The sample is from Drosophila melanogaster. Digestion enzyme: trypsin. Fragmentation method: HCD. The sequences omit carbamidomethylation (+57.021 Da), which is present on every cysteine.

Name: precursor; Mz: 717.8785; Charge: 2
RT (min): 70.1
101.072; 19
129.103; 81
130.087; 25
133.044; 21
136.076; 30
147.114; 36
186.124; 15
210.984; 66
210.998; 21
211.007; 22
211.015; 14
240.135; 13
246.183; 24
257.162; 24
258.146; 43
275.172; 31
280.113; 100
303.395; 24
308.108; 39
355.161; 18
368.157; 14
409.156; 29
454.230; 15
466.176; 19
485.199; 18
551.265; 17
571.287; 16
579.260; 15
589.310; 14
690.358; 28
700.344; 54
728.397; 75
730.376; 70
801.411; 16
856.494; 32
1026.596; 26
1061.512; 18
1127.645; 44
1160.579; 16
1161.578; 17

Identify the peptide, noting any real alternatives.
1. CFTGLKPEQVQK (0.99)

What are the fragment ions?
y(1) at 147.114; y(2) at 275.172; y(6) at 728.397; y(7) at 856.494; y(9) at 1026.596; y(10) at 1127.645; b(2) at 308.108; b(3) at 409.156; b(4) at 466.176; b(5) at 579.260; b(9) at 1061.512; b(10) at 1160.579; y(1)-H2O at 129.103; y(1)-NH3 at 130.087; y(2)-H2O at 257.162; y(2)-NH3 at 258.146; a(1) at 133.044; a(2) at 280.113; a(5) at 551.265; int. PEQ at 355.161; int. PEQV at 454.230; Imm-Q at 101.072; b(10) iso1 at 1161.578

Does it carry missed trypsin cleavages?
There are none.

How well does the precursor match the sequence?
Against the calculated m/z of 717.8741, the error is +6.1 ppm.

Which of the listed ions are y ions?
y1, y2, y6, y7, y9 and y10.